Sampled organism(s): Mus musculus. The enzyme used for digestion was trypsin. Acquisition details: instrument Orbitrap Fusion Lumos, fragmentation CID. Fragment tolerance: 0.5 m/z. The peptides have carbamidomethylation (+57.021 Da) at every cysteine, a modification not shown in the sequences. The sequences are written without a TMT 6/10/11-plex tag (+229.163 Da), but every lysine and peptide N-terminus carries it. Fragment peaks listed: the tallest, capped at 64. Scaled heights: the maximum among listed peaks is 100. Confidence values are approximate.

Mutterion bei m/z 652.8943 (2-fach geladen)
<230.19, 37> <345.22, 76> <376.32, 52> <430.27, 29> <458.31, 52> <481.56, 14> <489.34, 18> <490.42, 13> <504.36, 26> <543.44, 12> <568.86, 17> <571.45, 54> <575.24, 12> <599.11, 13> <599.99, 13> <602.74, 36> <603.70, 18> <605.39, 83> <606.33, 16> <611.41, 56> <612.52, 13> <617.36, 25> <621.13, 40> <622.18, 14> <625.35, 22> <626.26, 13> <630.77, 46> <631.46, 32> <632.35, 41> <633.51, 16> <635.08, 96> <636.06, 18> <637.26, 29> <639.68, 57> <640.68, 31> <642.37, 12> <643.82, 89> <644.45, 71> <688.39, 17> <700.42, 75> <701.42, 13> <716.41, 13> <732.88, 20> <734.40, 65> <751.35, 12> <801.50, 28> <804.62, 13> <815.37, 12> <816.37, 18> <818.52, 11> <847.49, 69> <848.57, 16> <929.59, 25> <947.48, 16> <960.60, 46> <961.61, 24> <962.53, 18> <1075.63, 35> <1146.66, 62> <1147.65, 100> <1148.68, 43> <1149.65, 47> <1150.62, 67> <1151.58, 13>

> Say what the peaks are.
y1 = 376.32 | y2 = 504.36 | y3 = 605.39 | y4 = 734.40 | y5 = 847.49 | y6 = 960.60 | b1 = 345.22 | b2 = 458.31 | b3 = 571.45 | b4 = 700.42 | b5 = 801.50 | b6 = 929.59 | y4-18 = 716.41 | a2 = 430.27 | a3 = 543.44 | parent-18^2 = 643.82 | y3 iso1 = 606.33 | b4 iso1 = 701.42 | y5 iso1 = 848.57 | y6 iso1 = 961.61

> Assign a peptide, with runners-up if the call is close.
DILETQK (prob. 0.98)